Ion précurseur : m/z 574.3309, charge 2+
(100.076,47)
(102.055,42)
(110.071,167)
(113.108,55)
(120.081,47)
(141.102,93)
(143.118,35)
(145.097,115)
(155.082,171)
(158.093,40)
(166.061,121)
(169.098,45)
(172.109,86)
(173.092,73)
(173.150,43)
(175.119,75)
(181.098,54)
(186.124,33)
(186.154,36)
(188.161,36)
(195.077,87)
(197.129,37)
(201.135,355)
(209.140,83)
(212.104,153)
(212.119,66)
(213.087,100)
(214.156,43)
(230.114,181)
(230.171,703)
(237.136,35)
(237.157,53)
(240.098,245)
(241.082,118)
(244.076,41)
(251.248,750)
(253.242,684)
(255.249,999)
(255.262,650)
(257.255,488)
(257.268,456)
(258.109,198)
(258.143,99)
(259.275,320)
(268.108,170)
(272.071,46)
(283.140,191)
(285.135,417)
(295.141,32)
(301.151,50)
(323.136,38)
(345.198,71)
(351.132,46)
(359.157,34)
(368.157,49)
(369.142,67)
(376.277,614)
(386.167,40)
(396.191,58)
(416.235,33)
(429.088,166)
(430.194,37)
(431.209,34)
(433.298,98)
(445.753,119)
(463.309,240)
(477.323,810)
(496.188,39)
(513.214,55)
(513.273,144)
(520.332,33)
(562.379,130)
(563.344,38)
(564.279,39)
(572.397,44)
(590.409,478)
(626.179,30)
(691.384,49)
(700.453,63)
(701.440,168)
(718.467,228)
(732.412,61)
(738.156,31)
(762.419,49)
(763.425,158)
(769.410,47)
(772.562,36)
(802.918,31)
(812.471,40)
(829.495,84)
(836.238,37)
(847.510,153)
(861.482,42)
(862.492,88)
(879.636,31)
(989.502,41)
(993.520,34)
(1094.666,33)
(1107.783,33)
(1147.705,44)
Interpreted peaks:
Imm-E	102.06
a2	145.10
b2-H2O	155.08
b2	173.09
intact tag	230.17
b3-H2O	283.14
b3	301.15
int TQE	359.16
int QEQ-H2O	368.16
y1	376.28
int QEQ	386.17
b4	430.19
y2	477.32
y3-H2O	572.40
y3	590.41
y4-H2O	700.45
y4-NH3	701.44
y4	718.47
y5-H2O	829.50
y5	847.51
Proposed peptides:
  ATQEQLTK(tmt) - 99%
PTMs: a TMT 6/10/11-plex tag on K8; Elemental formula: C46[13C]4H87N12[15N]O17; Monoisotopic mass: 1146.6447 Da; Precursor error: +2.2 ppm; Intensity explained: 29%; Bond coverage: 6 of 7; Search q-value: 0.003; Order not fixed by the main ion series: A1-T2

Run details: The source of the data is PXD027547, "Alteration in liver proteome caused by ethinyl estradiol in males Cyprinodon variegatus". Sample organism: Cyprinodon variegatus. Enzyme used for proteolysis: trypsin. Which instrument? LTQ Orbitrap Elite.